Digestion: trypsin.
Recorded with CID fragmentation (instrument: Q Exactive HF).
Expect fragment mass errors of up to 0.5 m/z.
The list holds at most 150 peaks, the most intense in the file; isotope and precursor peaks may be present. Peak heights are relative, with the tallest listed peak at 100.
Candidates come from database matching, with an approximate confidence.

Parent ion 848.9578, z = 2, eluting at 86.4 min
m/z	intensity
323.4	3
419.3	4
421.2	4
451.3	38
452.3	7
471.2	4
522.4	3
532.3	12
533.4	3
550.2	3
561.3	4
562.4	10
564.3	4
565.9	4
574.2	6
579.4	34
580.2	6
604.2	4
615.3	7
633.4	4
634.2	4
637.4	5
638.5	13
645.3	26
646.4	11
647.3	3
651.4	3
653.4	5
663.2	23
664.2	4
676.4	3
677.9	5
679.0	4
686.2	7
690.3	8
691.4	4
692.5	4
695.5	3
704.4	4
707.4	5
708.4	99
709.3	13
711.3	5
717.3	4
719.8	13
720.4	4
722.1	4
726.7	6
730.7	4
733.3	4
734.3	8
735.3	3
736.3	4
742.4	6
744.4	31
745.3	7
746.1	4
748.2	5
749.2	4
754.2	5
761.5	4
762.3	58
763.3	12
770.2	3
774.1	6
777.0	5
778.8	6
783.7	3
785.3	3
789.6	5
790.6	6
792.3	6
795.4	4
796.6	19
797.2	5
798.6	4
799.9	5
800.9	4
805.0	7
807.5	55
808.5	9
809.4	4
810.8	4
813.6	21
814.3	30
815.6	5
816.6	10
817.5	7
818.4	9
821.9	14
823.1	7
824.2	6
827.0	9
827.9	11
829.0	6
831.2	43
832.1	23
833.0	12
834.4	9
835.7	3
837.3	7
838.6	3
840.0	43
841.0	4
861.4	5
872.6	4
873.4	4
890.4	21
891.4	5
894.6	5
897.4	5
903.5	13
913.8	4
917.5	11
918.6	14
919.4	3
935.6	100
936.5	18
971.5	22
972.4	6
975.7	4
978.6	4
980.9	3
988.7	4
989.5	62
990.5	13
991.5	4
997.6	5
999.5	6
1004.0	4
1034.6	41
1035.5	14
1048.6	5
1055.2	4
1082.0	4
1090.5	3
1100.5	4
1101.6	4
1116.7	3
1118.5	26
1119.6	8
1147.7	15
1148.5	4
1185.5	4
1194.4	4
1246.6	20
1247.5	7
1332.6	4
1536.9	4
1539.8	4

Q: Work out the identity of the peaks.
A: y1 +K(tmtpro) = 451.3 | y2 +Q = 579.4 | y3 +E = 708.4 | y4 +V = 807.5 | y5 +Q = 935.6 | y6 +V = 1034.6 | y7 +L = 1147.7 | y8++ +Q = 638.5 | b4 = 550.2 | b5 +L = 663.2 | b6 +V = 762.3 | b7 +Q = 890.4 | b8 +V = 989.5 | b9 +E = 1118.5 | b10 +Q = 1246.6 | y2-H2O = 561.3 | y2-NH3 = 562.4 | y5-H2O = 917.5 | y5-NH3 = 918.6 | b4-H2O = 532.3 | b5-H2O = 645.3 | b6-H2O = 744.4 | b8-H2O = 971.5 | b9-H2O = 1100.5 | b9-NH3 = 1101.6 | p-H2O++ = 840.0 | y1 isotope = 452.3 | b4-H2O isotope = 533.4 | y2 isotope = 580.2 | b5-H2O isotope = 646.4 | b5 isotope = 664.2 | y3 isotope = 709.3 | b6 isotope = 763.3 | y4 isotope = 808.5 | b7 isotope = 891.4 | y5-NH3 isotope = 919.4 | y5 isotope = 936.5 | b8 isotope = 990.5 | y6 isotope = 1035.5 | b9 isotope = 1119.6 | y7 isotope = 1148.5 | b10 isotope = 1247.5

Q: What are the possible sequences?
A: EEYQLVQVEQK(tmtpro)
Probability: 0.99